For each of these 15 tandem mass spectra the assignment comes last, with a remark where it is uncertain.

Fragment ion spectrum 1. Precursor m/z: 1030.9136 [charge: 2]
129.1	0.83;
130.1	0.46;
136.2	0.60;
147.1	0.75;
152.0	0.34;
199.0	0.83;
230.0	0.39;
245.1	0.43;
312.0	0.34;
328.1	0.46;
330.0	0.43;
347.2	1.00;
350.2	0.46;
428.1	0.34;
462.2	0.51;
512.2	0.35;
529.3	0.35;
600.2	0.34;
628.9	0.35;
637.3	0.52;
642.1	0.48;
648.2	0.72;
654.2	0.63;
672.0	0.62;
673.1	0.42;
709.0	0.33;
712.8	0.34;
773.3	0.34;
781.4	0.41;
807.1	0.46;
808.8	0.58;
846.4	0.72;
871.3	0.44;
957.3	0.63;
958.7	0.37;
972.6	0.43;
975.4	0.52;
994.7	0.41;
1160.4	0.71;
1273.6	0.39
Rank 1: no confident match

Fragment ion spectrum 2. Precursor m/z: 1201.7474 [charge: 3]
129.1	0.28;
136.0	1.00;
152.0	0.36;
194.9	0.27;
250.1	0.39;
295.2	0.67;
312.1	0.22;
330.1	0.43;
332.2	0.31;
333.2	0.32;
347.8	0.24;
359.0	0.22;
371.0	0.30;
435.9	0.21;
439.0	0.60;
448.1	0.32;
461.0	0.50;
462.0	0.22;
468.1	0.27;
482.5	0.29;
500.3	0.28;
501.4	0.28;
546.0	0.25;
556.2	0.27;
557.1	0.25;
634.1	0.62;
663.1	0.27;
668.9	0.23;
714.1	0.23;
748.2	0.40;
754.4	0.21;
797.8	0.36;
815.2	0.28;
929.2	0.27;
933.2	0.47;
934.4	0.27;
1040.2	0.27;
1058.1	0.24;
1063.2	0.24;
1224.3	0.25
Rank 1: no reliable match

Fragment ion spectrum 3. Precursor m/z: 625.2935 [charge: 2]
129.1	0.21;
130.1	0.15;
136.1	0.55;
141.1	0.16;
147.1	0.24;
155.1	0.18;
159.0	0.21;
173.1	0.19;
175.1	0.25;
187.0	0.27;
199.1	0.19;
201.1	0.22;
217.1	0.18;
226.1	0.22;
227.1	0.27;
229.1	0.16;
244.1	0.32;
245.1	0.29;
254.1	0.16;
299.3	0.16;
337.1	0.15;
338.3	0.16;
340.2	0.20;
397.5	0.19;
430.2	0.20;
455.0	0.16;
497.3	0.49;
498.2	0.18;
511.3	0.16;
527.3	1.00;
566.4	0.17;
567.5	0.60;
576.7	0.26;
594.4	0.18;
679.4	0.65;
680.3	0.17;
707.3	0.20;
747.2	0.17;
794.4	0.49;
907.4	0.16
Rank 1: EDLDLS[Phospho]PRPK, probability 0.99
Mods: phosphorylation on S6
Monoisotopic mass: 1248.5751 Da
From protein: DNA endonuclease RBBP8 (Rbbp8, Q80YR6)
Location: 866-875
Species: Mus musculus
Identified fragments: {"147.1": "y1", "244.1": "y2", "497.3": "y4", "129.1": "y1-H2O", "226.1": "y2-H2O", "566.4": "y5-H3PO4", "679.4": "y6-H3PO4", "794.4": "y7-H3PO4", "907.4": "y8-H3PO4", "340.2": "b3-H2O", "217.1": "a2", "227.1": "b2-H2O or y2-NH3", "455.0": "b4-H2O or b8-H3PO4^2", "498.2": "y4 13C", "680.3": "y6-H3PO4 13C"}

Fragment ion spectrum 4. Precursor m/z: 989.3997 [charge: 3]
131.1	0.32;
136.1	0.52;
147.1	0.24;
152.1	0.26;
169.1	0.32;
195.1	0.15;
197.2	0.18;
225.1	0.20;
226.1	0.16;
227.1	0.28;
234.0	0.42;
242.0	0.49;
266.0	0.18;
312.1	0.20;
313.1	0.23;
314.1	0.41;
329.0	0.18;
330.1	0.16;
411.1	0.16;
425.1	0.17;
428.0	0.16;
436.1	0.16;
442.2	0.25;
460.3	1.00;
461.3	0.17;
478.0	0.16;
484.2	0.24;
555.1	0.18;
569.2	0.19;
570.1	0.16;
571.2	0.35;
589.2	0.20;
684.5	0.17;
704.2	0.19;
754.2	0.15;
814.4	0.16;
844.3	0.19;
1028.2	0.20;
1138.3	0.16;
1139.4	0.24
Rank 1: no peptide assigned

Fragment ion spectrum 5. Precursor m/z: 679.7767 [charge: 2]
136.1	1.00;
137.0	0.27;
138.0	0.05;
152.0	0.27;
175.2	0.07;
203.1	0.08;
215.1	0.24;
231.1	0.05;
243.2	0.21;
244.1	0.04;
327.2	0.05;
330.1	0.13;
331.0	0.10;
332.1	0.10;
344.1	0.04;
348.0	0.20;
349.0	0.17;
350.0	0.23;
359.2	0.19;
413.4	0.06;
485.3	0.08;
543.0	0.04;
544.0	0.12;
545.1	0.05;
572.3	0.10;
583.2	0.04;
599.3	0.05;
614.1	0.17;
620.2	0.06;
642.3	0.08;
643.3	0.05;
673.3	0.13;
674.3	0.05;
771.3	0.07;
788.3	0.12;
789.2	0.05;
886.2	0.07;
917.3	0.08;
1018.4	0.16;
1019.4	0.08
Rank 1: LETEDTSGS[Phospho]PSR, probability 0.95
Mods: phosphorylation on S9
Monoisotopic mass: 1357.5399 Da
From protein: Lamin-B2 (Lmnb2, P21619)
Location: 419-430
Species: Mus musculus
Identified fragments: {"175.2": "y1", "359.2": "y3", "583.2": "y5", "771.3": "y7", "886.2": "y8", "243.2": "b2", "344.1": "b3", "485.3": "y5-H3PO4", "572.3": "y6-H3PO4", "673.3": "y7-H3PO4", "788.3": "y8-H3PO4", "917.3": "y9-H3PO4", "1018.4": "y10-H3PO4", "215.1": "a2", "674.3": "y7-H3PO4 13C", "789.2": "y8-H3PO4 13C", "1019.4": "y10-H3PO4 13C"}

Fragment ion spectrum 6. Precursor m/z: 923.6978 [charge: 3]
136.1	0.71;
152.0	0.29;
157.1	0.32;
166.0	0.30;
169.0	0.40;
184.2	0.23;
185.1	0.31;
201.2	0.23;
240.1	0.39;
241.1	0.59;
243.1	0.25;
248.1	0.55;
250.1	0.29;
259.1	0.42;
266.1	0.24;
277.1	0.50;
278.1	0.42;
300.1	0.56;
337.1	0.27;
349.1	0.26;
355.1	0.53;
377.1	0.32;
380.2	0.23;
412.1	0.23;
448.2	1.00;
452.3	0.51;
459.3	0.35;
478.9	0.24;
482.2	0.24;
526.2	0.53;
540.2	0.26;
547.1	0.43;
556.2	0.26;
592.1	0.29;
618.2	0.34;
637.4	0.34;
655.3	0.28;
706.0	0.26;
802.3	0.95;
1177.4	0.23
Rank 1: not identified

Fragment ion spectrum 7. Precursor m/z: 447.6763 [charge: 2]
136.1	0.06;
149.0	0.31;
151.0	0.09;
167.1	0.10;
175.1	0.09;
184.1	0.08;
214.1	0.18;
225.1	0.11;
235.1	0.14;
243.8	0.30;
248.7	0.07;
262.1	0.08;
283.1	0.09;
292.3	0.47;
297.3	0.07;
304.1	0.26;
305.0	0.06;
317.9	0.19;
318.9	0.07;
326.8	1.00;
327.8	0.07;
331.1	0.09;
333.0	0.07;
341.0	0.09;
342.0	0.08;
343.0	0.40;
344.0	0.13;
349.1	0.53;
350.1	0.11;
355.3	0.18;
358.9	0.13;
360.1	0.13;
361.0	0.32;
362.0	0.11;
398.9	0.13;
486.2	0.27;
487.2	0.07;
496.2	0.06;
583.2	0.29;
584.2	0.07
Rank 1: SGS[Phospho]PHSSR, probability 0.95
Mods: phosphorylation on S3
Monoisotopic mass: 893.3393 Da
From protein: Dedicator of cytokinesis protein 6 (Dock6, Q8VDR9)
Location: 30-37
Species: Mus musculus
Identified fragments: {"175.1": "y1", "262.1": "y2", "349.1": "y3", "486.2": "y4", "243.8": "y4^2", "583.2": "y5", "292.3": "y5^2", "331.1": "y3-H2O", "326.8": "y6-H3PO4^2", "355.3": "y7-H3PO4^2", "214.1": "b3-H3PO4", "398.9": "prec-H3PO4^2", "350.1": "y3 13C", "487.2": "y4 13C", "584.2": "y5 13C"}

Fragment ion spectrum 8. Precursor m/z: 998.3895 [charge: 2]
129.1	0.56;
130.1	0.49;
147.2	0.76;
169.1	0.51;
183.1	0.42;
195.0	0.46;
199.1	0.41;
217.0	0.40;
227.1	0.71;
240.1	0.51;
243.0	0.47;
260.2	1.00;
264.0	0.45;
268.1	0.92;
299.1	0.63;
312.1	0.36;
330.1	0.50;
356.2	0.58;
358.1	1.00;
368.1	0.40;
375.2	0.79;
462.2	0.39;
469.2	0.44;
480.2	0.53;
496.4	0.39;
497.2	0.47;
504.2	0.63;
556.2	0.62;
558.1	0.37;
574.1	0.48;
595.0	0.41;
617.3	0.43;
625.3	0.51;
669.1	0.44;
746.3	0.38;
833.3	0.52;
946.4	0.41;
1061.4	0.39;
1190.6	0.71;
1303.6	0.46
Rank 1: NDS[Phospho]S[Phospho]ELEDLSELEDLK, probability 0.99
Mods: phosphorylation on S3 and phosphorylation on S4
Monoisotopic mass: 1994.7647 Da
From protein: SWI/SNF-related matrix-associated actin-dependent regulator of chromatin subfamily A containing DEAD/H box 1 (Smarcad1, Q04692)
Location: 142-157
Species: Mus musculus
Identified fragments: {"147.2": "y1", "260.2": "y2", "375.2": "y3", "504.2": "y4", "617.3": "y5", "746.3": "y6", "833.3": "y7", "946.4": "y8", "1061.4": "y9", "1190.6": "y10", "1303.6": "y11", "129.1": "y1-H2O", "299.1": "b3-H3PO4", "595.0": "b5-H3PO4"}

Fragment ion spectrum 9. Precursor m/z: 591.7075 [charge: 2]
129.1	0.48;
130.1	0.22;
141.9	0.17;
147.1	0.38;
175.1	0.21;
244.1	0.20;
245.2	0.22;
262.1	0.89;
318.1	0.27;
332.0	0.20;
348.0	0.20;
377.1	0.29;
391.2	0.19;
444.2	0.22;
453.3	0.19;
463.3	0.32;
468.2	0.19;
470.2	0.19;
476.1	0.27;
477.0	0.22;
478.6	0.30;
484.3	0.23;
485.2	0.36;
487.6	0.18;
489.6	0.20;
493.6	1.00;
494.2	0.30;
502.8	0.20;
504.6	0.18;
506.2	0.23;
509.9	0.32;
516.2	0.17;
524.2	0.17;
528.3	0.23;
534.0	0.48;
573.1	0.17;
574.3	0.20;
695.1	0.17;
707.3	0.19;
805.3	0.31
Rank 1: DEKDS[Phospho]VS[Phospho]SR, probability 0.70; DEKDS[Phospho]VSS[Phospho]R, probability 0.15; DEKDSVS[Phospho]S[Phospho]R, probability 0.10
The peaks do not settle the modification site.
Identified fragments, taking the likeliest candidate: {"175.1": "y1", "262.1": "y2", "528.3": "y4", "695.1": "y5", "245.2": "b2", "485.2": "y8-H3PO4^2"}

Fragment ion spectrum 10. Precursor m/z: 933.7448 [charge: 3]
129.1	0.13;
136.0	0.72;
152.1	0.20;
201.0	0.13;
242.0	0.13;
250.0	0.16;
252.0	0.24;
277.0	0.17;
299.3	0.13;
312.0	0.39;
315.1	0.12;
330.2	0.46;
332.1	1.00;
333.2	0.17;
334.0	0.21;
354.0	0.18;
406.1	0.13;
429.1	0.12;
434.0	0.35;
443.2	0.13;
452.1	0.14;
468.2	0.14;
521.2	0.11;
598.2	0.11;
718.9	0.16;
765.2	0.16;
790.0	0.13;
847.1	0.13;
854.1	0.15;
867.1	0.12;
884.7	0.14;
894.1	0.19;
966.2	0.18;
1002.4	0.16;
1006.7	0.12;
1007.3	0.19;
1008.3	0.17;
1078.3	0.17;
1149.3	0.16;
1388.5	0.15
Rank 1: no peptide assigned

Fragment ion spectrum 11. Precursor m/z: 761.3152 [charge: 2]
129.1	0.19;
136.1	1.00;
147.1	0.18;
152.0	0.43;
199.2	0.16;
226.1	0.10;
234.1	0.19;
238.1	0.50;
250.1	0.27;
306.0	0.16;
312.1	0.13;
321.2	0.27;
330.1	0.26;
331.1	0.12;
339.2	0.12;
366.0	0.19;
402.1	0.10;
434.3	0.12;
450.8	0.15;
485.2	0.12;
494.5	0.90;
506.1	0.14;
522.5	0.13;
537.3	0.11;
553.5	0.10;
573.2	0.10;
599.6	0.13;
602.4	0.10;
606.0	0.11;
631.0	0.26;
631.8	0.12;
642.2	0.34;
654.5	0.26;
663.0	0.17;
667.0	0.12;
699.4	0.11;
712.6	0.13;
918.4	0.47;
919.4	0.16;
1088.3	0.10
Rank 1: S[Phospho]APTS[Phospho]PTATNISSK, probability 0.90
Mods: phosphorylation on S1 and phosphorylation on S5
Monoisotopic mass: 1520.6161 Da
From protein: Inactive tyrosine-protein kinase PEAK1 (Peak1, Q69Z38)
Location: 565-578
Species: Mus musculus
Identified fragments: {"147.1": "y1", "234.1": "y2", "321.2": "y3", "434.3": "y4", "918.4": "y9", "642.2": "y12^2", "1088.3": "b10", "129.1": "y1-H2O", "494.5": "y10-H3PO4^2", "238.1": "b3-H3PO4", "339.2": "b4-H3PO4", "506.1": "b5-H3PO4", "712.6": "prec-H3PO4^2", "919.4": "y9 13C"}

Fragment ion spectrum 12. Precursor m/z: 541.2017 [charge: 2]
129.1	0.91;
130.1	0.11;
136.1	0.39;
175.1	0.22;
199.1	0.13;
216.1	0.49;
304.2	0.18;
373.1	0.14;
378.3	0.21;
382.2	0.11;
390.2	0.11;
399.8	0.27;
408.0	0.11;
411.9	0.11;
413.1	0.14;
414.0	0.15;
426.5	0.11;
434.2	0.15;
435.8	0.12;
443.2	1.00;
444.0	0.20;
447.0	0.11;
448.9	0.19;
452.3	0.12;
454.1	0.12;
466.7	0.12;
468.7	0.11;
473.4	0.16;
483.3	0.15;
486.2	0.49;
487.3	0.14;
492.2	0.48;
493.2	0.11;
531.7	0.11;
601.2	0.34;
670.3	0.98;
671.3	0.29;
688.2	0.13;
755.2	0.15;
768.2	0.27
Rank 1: SKS[Phospho]DLS[Phospho]ER, probability 0.90; S[Phospho]KSDLS[Phospho]ER, probability 0.05
The peaks do not settle the modification site.
Mods: phosphorylation on S3 and phosphorylation on S6
Monoisotopic mass: 1080.3890 Da
From protein: Protein FAM110A (Fam110a, Q8R184)
Location: 188-195
Species: Mus musculus
Identified fragments, taking the likeliest candidate: {"175.1": "y1", "304.2": "y2", "216.1": "b2", "373.1": "y3-H3PO4", "486.2": "y4-H3PO4", "601.2": "y5-H3PO4", "768.2": "y6-H3PO4", "199.1": "b2-NH3", "454.1": "y3-NH3 or b7^2", "492.2": "prec-H3PO4^2", "487.3": "y4-H3PO4 13C"}

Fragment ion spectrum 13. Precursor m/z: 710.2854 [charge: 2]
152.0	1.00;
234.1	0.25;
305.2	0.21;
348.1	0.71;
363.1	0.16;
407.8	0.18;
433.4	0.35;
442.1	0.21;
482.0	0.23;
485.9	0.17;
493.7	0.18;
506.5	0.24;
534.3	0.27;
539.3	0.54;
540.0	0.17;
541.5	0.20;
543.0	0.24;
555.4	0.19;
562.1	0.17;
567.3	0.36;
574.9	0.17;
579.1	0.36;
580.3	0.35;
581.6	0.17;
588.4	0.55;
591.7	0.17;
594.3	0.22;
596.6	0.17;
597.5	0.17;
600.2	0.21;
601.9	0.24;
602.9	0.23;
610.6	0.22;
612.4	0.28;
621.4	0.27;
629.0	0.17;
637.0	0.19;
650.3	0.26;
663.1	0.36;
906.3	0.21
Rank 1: TSSAS[Phospho]DQETQASK, probability 0.55; TSS[Phospho]ASDQETQASK, probability 0.35; TS[Phospho]SASDQETQASK, probability 0.05
The peaks do not settle the modification site.
From protein: Serine/threonine-protein kinase MRCK beta (Cdc42bpb, Q7TT50)
Location: 968-980
Species: Mus musculus
Identified fragments, taking the likeliest candidate: {"234.1": "y2", "305.2": "y3", "433.4": "y4", "534.3": "y5", "663.1": "y6", "906.3": "y8", "629.0": "b6", "567.3": "y11-H3PO4^2"}

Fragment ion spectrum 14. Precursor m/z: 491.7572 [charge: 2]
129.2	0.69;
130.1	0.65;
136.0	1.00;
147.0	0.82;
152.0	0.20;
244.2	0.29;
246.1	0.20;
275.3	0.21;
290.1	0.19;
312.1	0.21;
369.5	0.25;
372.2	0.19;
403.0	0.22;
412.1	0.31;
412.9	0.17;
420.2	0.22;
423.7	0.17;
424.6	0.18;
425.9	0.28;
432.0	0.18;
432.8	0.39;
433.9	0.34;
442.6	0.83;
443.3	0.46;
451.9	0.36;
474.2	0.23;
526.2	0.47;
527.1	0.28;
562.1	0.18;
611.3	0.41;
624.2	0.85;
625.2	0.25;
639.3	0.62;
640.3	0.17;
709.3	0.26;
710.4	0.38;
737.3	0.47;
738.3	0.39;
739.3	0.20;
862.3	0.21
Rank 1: RSS[Phospho]VNLVK, probability 0.85; RS[Phospho]SVNLVK, probability 0.10
The peaks do not settle the modification site.
Mods: phosphorylation on S3
Monoisotopic mass: 981.5008 Da
From protein: Heat shock 70 kDa protein 12B (Hspa12b, Q9CZJ2)
Location: 432-439
Species: Mus musculus
Identified fragments, taking the likeliest candidate: {"147.0": "y1", "246.1": "y2", "244.2": "b2", "624.2": "b5", "737.3": "b6", "412.1": "b4-H3PO4", "526.2": "b5-H3PO4", "639.3": "b6-H3PO4", "709.3": "a6", "129.2": "a1 or y1-H2O", "442.6": "prec-H3PO4^2", "625.2": "b5 13C", "640.3": "b6-H3PO4 13C"}

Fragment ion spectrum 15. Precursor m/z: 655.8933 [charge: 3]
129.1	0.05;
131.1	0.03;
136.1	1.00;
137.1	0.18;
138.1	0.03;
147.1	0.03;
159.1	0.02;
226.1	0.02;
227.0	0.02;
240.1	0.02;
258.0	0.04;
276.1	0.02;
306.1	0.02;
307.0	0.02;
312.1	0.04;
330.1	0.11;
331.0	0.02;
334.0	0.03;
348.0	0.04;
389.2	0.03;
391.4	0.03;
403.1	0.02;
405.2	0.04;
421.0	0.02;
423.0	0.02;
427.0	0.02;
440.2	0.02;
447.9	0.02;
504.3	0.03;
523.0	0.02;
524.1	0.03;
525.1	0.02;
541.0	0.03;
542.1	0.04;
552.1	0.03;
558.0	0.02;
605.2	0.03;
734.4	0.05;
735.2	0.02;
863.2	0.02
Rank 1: no reliable match

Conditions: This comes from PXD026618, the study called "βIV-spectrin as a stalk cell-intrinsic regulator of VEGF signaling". Sample origin: Mus musculus. Spectrometer: Orbitrap Fusion Lumos. Fragments were measured at unit resolution, so match them within 0.5 m/z.